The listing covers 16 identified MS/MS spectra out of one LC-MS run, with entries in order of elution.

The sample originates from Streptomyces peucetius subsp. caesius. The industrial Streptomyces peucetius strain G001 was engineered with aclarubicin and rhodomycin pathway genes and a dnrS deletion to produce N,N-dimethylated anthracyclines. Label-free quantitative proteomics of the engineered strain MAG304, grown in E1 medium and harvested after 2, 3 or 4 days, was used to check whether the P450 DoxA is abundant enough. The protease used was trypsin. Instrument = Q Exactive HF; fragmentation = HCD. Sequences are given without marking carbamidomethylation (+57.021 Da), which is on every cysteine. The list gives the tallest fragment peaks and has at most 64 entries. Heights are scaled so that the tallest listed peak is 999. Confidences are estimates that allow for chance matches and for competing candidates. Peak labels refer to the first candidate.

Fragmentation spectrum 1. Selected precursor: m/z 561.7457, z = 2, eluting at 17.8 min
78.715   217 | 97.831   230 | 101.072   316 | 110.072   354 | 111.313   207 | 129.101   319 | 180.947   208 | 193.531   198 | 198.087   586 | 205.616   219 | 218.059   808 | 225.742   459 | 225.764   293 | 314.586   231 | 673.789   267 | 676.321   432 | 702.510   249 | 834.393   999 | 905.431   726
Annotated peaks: 676.321: y6, 834.393: y8 +GT, 905.431: y9 +A, 218.059: b2 +GC
Peptide: GCAGTDVESAR (prob. 90%)

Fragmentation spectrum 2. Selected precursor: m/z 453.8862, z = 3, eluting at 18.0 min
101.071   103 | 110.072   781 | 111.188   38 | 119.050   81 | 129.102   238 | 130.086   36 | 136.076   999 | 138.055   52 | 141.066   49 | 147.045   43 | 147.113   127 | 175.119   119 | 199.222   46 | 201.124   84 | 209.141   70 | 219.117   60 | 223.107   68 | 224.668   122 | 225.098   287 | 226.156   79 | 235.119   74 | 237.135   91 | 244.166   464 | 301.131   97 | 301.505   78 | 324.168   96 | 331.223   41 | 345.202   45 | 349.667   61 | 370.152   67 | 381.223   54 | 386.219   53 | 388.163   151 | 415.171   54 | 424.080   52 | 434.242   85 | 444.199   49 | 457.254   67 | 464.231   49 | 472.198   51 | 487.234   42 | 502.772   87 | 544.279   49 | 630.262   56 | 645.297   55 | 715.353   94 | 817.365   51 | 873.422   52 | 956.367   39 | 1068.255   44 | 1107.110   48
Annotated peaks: 147.113: y1 +K, 244.166: y2 +P, 381.223: y3 +H, 715.353: y6 +GNY, 873.422: y8 +GT, 388.163: b3 +YSH, 487.234: b4 +V, 645.297: b6 +GT, 129.102: y1-H2O, 130.086: y1-NH3, 226.156: y2-H2O, 349.667: y6-NH3^2+, 370.152: b3-H2O, 223.107: a2, 209.141: HV-CO internal, 225.098: SH internal, 235.119: HP internal, 237.135: HV internal, 301.131: YH internal, 324.168: SHV internal, 415.171: NYH internal, 472.198: GNYH internal, 110.072: H immonium, 136.076: Y immonium
Peptide: YSHVGTGNYHPK (prob. 99%)

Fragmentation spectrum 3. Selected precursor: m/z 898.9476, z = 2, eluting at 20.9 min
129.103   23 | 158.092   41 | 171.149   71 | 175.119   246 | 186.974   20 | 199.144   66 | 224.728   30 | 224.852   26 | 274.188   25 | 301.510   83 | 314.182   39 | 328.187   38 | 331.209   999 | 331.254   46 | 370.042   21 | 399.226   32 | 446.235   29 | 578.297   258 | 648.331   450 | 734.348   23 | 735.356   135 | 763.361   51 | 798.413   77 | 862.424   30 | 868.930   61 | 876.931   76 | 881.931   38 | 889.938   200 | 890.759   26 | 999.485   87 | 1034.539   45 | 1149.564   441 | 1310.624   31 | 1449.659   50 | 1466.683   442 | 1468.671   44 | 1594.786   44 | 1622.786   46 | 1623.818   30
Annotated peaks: 175.119: y1 +R, 274.188: y2 +V, 331.209: y3 +G, 446.235: y4 +D, 648.331: y6 +TT, 763.361: y7 +D, 862.424: y8 +V, 999.485: y9 +H, 578.297: y10^2+ +R, 735.356: y14^2+, 199.144: b2 +VV, 328.187: b3 +E, 399.226: b4 +A, 798.413: b8, 1034.539: b10 +HV, 1149.564: b11 +D, 1466.683: b14 +TTD, 1622.786: b16 +GV, 158.092: y1-NH3, 314.182: y3-NH3, 1449.659: b14-NH3, 171.149: a2, 1594.786: a16, 889.938: precursor-H2O^2+
Peptide: VVEAAGDRHVDTTDGVR (prob. 99%)

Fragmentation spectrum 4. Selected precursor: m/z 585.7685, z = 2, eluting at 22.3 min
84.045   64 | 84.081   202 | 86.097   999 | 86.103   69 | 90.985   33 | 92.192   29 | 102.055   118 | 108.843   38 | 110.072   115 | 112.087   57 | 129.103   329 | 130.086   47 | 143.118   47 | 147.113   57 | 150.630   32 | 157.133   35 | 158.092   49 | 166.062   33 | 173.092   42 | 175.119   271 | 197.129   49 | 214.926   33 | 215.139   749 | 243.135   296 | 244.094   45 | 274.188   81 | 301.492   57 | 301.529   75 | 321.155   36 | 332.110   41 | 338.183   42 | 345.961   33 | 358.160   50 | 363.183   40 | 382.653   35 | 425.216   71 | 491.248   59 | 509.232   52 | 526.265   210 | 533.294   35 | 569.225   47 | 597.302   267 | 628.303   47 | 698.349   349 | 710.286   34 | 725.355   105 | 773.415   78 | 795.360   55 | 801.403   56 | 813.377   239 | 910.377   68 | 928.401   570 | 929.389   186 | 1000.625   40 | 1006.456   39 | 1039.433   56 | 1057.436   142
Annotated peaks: 175.119: y1 +R, 338.183: y2 +Y, 425.216: y3 +S, 526.265: y4 +T, 597.302: y5 +A, 698.349: y6 +T, 813.377: y7 +D, 928.401: y8 +D, 243.135: b2 +LE, 358.160: b3 +D, 158.092: y1-NH3, 321.155: y2-NH3, 509.232: y4-NH3, 795.360: y7-H2O, 1039.433: y9-H2O, 215.139: a2, 173.092: TA internal, 332.110: DDT internal, 84.045: E-H2O immonium, 86.097: L/I immonium, 102.055: E immonium, 112.087: R-NH3 immonium
Peptide: LEDDTATSYR (prob. 99%)

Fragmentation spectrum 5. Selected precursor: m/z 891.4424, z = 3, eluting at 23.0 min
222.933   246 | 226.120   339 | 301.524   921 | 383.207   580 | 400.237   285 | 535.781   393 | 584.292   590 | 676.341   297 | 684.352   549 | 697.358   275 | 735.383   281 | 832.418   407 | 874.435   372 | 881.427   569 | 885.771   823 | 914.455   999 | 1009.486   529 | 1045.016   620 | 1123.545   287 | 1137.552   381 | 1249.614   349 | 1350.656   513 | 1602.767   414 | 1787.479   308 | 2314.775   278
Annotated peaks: 400.237: y3 +PQR, 914.455: y8, 535.781: y9^2+ +R, 684.352: y12^2+ +PAE, 832.418: y15^2+ +PQA, 1045.016: y19^2+, 584.292: b7, 881.427: b10 +PAE, 1009.486: b11 +Q, 1602.767: b17, 1249.614: b25^2+, 383.207: y3-NH3, 1350.656: y12-NH3, 885.771: precursor-NH3^3+, 226.120: QP internal
Peptide: GAQGGGRPAEQPQAPAERPAQSMPQR (prob. 90%)

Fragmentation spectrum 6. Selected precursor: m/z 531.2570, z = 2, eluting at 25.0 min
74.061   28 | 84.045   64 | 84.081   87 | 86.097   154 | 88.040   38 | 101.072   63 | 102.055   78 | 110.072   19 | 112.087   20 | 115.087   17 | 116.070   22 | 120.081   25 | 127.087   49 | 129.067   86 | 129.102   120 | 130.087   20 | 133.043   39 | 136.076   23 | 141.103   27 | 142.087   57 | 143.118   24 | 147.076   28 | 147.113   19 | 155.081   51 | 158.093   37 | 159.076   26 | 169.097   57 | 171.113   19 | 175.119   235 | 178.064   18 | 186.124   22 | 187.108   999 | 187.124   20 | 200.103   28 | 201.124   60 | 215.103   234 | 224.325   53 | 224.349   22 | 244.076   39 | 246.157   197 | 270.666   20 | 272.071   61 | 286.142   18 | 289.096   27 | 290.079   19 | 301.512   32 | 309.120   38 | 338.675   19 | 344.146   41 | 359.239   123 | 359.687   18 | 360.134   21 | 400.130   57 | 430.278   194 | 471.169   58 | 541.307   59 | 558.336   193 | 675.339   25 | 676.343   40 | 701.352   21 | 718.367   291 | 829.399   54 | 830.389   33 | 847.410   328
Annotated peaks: 175.119: y1 +R, 246.157: y2 +A, 359.239: y3 +L, 430.278: y4 +A, 558.336: y5 +Q, 718.367: y6 +C, 359.687: y6^2+, 847.410: y7 +E, 215.103: b2 +DV, 344.146: b3 +E, 158.093: y1-NH3, 541.307: y5-NH3, 829.399: y7-H2O, 830.389: y7-NH3, 88.040: a1, 187.108: a2, 200.103: QA internal, 272.071: EC-H2O internal, 289.096: CQ internal, 290.079: EC internal, 360.134: CQA internal, 84.045: E-H2O immonium, 86.097: L/I immonium, 101.072: Q immonium, 102.055: E immonium, 112.087: R-NH3 immonium, 133.043: C(cam) immonium
Peptide: DVECQALAR (prob. 99%)

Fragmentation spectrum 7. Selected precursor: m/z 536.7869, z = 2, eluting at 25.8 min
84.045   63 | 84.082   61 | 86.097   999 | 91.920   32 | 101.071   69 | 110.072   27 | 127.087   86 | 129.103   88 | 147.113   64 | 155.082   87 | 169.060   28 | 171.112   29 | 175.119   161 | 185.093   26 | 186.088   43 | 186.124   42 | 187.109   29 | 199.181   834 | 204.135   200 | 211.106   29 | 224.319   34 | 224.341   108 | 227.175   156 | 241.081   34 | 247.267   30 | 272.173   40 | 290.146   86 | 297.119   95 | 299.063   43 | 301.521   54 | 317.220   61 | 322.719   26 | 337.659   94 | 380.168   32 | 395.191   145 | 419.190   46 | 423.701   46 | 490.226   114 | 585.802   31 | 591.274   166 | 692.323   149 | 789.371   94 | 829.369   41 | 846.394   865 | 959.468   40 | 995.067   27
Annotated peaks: 175.119: y1 +R, 290.146: y2 +D, 419.190: y3 +E, 490.226: y4 +A, 591.274: y5 +T, 692.323: y6 +T, 789.371: y7 +P, 395.191: y7^2+, 846.394: y8 +G, 423.701: y8^2+, 227.175: b2 +II, 337.659: y6-H2O^2+, 829.369: y8-NH3, 199.181: a2, 127.087: GP-CO internal, 155.082: GP internal, 171.112: IG internal, 84.045: E-H2O immonium, 86.097: L/I immonium
Peptide: IIGPTTAEDR (prob. 99%)

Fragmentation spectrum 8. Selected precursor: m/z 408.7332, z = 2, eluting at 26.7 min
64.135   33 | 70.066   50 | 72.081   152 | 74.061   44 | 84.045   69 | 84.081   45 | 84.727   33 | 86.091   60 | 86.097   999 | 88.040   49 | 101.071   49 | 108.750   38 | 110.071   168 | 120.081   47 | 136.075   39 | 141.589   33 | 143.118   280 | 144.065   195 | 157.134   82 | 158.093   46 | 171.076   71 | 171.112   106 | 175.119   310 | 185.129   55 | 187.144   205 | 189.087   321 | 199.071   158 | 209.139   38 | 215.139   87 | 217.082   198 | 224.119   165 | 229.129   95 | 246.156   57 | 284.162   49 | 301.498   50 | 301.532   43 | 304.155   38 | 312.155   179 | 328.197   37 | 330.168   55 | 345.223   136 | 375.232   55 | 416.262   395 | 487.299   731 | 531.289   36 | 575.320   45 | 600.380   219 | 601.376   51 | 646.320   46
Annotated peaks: 175.119: y1 +R, 246.156: y2 +A, 345.223: y3 +V, 416.262: y4 +A, 487.299: y5 +A, 600.380: y6 +L, 217.082: b2 +DT, 330.168: b3 +L, 158.093: y1-NH3, 229.129: y2-NH3, 328.197: y3-NH3, 199.071: b2-H2O, 312.155: b3-H2O, 88.040: a1, 189.087: a2, 143.118: AV-CO internal, 157.134: LA-CO internal, 171.112: AV internal, 185.129: LA internal, 187.144: TL-CO internal, 215.139: TL internal, 72.081: V immonium, 74.061: T immonium, 86.097: L/I immonium
Peptide: DTLAAVAR (prob. 99%)

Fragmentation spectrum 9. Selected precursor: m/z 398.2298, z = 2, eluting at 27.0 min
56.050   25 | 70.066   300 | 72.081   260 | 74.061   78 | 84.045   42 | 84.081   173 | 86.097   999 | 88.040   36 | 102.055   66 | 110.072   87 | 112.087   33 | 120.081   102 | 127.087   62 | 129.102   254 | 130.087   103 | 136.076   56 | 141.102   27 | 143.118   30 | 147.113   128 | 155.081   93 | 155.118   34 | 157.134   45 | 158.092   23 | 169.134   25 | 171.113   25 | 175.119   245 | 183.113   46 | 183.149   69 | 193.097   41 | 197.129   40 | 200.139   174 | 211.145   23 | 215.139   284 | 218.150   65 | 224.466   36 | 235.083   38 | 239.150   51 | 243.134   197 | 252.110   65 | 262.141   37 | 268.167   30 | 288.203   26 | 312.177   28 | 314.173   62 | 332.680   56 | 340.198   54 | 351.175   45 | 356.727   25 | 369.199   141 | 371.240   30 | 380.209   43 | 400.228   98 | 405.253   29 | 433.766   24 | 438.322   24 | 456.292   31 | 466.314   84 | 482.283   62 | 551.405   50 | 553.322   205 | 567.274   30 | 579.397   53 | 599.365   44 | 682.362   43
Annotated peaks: 175.119: y1 +R, 312.177: y2 +H, 369.199: y3 +G, 482.283: y4 +L, 553.322: y5 +A, 682.362: y6 +E, 243.134: b2 +LE, 314.173: b3 +A, 158.092: y1-NH3, 332.680: y6-H2O^2+, 215.139: a2, 143.118: LG-CO internal, 171.113: LG internal, 84.045: E-H2O immonium, 86.097: L/I immonium, 102.055: E immonium, 110.072: H immonium, 112.087: R-NH3 immonium
Peptide: LEALGHR (prob. 98%)

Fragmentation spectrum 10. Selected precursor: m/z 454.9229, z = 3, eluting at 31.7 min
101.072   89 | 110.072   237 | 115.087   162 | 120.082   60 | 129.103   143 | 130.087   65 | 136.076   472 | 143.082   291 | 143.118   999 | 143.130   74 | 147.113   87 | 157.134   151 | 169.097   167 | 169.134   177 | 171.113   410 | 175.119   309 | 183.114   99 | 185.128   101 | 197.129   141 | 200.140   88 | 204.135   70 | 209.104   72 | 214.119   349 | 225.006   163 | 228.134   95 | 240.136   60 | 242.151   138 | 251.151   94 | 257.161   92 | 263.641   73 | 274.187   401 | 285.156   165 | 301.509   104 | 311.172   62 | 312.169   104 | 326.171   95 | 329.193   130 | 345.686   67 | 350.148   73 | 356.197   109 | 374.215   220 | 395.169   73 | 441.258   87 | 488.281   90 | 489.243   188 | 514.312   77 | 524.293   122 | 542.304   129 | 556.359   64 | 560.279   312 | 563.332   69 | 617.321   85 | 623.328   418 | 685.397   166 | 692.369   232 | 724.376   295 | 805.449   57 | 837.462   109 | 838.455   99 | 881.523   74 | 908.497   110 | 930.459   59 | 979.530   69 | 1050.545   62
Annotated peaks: 175.119: y1 +R, 274.187: y2 +V, 263.641: y4^2+ +HD, 623.328: y5 +P, 312.169: y5^2+, 724.376: y6 +T, 837.462: y7 +L, 908.497: y8 +A, 979.530: y9 +A, 171.113: b2 +AV, 242.151: b3 +A, 257.161: y2-NH3, 143.118: a2, 214.119: AAA internal, 285.156: AAAA internal, 350.148: PHD internal, 110.072: H immonium
Peptide: AVAAAAALTPHDVR (prob. 99%)
Another precursor seems to contribute: RVGGATYQVPVEVKPGR [z=4] - 329.193: y3, 441.258: b5, 542.304: b6, 556.359: y5, 685.397: y6, 881.523: y8

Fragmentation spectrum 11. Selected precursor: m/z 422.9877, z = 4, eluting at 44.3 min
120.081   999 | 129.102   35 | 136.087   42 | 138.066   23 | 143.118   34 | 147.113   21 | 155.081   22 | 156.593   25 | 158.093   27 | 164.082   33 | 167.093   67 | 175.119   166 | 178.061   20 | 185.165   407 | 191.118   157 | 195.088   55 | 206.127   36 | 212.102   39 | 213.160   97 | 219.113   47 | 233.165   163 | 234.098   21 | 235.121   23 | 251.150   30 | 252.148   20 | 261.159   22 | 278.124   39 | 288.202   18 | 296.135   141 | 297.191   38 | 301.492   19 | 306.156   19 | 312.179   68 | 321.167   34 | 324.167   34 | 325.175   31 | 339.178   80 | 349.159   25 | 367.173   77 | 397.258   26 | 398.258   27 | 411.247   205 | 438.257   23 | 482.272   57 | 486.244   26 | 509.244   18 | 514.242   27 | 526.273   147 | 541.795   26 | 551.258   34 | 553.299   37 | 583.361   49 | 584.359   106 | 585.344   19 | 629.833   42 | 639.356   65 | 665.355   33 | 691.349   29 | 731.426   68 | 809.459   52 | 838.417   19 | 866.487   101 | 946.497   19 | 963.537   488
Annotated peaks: 175.119: y1 +R, 312.179: y2 +H, 156.593: y2^2+, 411.247: y3 +V, 206.127: y3^2+, 526.273: y4 +D, 639.356: y5 +L, 809.459: y7 +GL, 866.487: y8 +G, 963.537: y9 +P, 482.272: y9^2+, 629.833: y12^2+ +TGH, 665.355: y13^2+ +A, 213.160: b2 +VL, 158.093: y1-NH3, 509.244: y4-NH3, 541.795: y10-H2O^2+, 185.165: a2, 155.081: PG internal, 167.093: GH-CO internal, 191.118: FA-CO internal, 195.088: GH internal, 212.102: PGG internal, 219.113: FA internal, 233.165: LF-CO internal, 235.121: HP internal, 261.159: LF internal, 278.124: TGH-H2O internal, 296.135: TGH internal, 349.159: GHPG internal, 367.173: ATGH internal, 553.299: PGGLLD internal, 120.081: F immonium
Peptide: VLFATGHPGGLLDVHR (prob. 99%)

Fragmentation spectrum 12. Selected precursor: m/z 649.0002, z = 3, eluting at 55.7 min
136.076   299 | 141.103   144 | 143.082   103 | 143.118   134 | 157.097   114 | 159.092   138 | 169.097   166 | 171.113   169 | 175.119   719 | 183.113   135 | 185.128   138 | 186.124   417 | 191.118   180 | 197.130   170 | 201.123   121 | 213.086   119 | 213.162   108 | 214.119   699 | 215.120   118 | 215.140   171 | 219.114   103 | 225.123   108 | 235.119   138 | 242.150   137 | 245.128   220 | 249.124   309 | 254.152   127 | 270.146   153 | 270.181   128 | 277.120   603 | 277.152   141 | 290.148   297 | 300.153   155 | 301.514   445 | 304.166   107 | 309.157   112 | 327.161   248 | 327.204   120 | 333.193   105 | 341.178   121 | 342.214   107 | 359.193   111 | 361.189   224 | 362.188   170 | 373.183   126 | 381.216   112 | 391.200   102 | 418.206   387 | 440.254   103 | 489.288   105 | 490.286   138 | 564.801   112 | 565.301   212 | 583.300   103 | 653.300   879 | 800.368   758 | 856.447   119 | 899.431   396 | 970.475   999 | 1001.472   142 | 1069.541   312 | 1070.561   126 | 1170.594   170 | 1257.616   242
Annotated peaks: 175.119: y1 +R, 653.300: y5, 800.368: y6 +F, 899.431: y7 +V, 970.475: y8 +A, 1069.541: y9 +V, 1170.594: y10 +T, 1257.616: y11 +S, 143.082: b2 +AA, 290.148: b3 +F, 270.181: LGV internal, 300.153: ELG internal, 359.193: STVA internal
Peptide: AAFELGVSTVAVFPHEDR (prob. 99%)

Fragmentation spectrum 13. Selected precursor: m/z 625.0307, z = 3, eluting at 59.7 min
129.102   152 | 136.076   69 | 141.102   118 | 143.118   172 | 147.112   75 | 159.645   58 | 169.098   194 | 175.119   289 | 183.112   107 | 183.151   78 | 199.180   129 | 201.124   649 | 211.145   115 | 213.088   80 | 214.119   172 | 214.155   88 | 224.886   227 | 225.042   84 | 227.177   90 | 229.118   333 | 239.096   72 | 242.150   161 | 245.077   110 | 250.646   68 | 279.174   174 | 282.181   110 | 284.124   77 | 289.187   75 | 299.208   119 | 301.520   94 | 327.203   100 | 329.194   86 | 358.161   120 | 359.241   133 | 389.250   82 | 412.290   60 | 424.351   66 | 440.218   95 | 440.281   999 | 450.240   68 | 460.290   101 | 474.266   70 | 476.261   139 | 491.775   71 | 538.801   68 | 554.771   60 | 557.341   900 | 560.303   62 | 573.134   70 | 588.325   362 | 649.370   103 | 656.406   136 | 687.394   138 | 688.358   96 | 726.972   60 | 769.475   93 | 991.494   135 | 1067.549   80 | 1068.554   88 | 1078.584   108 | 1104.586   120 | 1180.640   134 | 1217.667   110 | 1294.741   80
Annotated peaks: 175.119: y1 +R, 389.250: y3 +LT, 460.290: y4 +A, 557.341: y5 +P, 279.174: y5^2+, 656.406: y6 +V, 687.394: y13^2+, 991.494: b10, 1104.586: b11 +L, 1217.667: b12 +L, 129.102: a2, 282.181: PAL internal, 284.124: EGP internal
Peptide: VGVPFHEGPALLVPALTR (prob. 90%)

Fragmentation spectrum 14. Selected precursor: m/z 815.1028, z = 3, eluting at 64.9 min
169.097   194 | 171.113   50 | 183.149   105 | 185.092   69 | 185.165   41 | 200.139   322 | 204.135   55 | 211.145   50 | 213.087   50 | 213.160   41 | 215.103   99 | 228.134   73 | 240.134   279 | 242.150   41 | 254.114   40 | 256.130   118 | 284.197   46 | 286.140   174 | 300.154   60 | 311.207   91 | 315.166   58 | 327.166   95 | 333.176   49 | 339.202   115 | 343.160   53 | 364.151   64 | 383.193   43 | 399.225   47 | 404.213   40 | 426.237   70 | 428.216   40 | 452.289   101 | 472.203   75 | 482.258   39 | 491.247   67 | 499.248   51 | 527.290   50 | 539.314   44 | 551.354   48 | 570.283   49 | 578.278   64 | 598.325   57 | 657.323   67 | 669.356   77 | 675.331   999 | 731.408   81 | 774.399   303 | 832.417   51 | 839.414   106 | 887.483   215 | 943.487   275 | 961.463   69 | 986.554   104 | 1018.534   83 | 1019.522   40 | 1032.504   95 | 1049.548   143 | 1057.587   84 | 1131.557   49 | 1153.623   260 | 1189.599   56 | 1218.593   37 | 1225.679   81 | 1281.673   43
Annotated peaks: 204.135: y2 +GK, 333.176: y3 +E, 404.213: y4 +A, 491.247: y5 +S, 578.278: y6 +S, 675.331: y7 +P, 774.399: y8 +V, 887.483: y9 +L, 986.554: y10 +V, 1057.587: y11 +A, 1225.679: y13 +PA, 215.103: b2 +VD, 286.140: b3 +A, 399.225: b4 +L, 527.290: b5 +Q, 598.325: b6 +A, 669.356: b7 +A, 832.417: b8 +Y, 961.463: b9 +E, 1032.504: b10 +A, 1131.557: b11 +V, 1218.593: b12 +S, 315.166: y3-H2O, 657.323: y7-H2O, 169.097: PA internal, 171.113: AV internal, 185.092: SP internal, 185.165: VL-CO internal, 213.160: VL internal, 240.134: PAA internal, 242.150: LQ internal, 256.130: SPA internal, 284.197: AVL internal, 300.154: DAL internal, 327.166: SPAA internal, 339.202: PAAV internal, 343.160: PSSA internal, 364.151: AYE internal, 428.216: DALQ internal, 452.289: PAAVL internal, 472.203: PSSAE internal, 551.354: PAAVLV internal
Peptide: VDALQAAYEAVSPAAVLVPSSAEGK (prob. 90%)

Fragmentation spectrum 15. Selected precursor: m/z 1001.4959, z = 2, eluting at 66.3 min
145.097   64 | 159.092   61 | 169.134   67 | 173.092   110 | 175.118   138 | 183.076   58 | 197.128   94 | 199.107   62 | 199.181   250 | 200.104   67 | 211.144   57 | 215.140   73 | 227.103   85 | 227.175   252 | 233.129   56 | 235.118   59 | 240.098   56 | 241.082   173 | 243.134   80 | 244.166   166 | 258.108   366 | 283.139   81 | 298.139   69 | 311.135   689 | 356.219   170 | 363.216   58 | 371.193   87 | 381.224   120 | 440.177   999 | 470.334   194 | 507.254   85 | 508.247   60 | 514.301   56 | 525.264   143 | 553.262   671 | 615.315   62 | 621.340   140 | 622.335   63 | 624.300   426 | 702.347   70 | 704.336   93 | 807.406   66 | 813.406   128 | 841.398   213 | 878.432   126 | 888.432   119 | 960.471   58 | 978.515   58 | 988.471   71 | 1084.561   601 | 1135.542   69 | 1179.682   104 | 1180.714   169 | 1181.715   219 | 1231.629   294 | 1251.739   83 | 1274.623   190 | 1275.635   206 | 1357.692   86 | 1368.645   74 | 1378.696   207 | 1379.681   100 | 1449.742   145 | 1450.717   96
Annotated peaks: 244.166: y2 +PK, 381.224: y3 +H, 888.432: y7, 1084.561: y9 +PV, 1231.629: y10 +F, 1378.696: y11 +F, 1449.742: y12 +A, 183.076: b2 +(pyro)-QA, 311.135: b3 +Q, 440.177: b4 +E, 553.262: b5 +L, 624.300: b6 +A, 363.216: y3-H2O, 283.139: a3, 525.264: a5, 169.134: PV-CO internal, 197.128: PV internal, 200.104: AQ internal, 215.140: EL-CO internal, 235.118: HP internal, 240.098: QE-H2O internal, 243.134: EL internal, 258.108: QE internal, 371.193: QEL internal, 704.336: PVWSYA internal, 159.092: W immonium
Peptide: (pyro)-QAQELAFFPVWSYAHPK (prob. 99%)

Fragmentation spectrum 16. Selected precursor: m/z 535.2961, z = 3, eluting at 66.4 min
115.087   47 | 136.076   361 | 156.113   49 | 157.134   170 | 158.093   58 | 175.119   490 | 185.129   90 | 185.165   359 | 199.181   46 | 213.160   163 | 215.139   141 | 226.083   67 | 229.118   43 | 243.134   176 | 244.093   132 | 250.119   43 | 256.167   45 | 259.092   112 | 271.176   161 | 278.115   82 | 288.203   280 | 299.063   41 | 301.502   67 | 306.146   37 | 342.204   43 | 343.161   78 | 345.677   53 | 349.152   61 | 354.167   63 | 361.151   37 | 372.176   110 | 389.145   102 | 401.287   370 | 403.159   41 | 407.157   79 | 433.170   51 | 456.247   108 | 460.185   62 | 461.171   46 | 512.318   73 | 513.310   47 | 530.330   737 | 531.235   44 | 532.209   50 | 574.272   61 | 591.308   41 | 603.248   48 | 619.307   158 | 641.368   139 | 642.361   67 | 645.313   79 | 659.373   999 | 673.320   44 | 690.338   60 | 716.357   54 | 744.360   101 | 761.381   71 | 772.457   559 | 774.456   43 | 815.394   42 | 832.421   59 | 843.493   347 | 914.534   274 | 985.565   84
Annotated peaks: 175.119: y1 +R, 288.203: y2 +L, 401.287: y3 +I, 530.330: y4 +E, 659.373: y5 +E, 772.457: y6 +L, 843.493: y7 +A, 914.534: y8 +A, 985.565: y9 +A, 213.160: b2 +LV, 342.204: b3 +E, 456.247: b4 +N, 619.307: b5 +Y, 761.381: b7 +AA, 832.421: b8 +A, 158.093: y1-NH3, 271.176: y2-NH3, 512.318: y4-H2O, 641.368: y5-H2O, 673.320: b6-NH3, 744.360: b7-NH3, 815.394: b8-NH3, 185.165: a2, 157.134: AL-CO internal, 185.129: AL internal, 215.139: LE-CO internal, 226.083: EN-H2O internal, 229.118: VE internal, 243.134: LE internal, 244.093: EN internal, 250.119: NY-CO internal, 256.167: AAL internal, 259.092: EE internal, 278.115: NY internal, 306.146: YAA internal, 343.161: VEN internal, 349.152: NYA internal, 354.167: LEE-H2O internal, 372.176: LEE internal, 389.145: ENY-H2O internal, 407.157: ENY internal, 136.076: Y immonium
Peptide: LVENYAAALEEILR (prob. 99%)